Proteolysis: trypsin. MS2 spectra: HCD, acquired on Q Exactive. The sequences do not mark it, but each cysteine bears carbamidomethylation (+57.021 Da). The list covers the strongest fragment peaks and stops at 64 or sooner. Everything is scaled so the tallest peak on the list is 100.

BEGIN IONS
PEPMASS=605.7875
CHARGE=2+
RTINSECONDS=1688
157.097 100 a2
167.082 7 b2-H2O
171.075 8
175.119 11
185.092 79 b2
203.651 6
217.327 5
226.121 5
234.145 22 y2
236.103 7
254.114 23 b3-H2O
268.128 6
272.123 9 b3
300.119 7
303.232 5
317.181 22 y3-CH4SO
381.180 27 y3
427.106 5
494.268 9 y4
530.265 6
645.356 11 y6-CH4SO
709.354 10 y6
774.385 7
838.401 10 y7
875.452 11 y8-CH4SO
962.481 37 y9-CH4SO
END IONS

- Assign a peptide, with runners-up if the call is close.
  SPSTESQLM[+15.9949]SK (0.99)

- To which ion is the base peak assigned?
  That's a2 at m/z 157.097, in other words the first 2 residues (SP), charge 1+, minus CO.

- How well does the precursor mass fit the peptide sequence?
  The theoretical m/z is 605.7846, which gives an error of +4.7 ppm.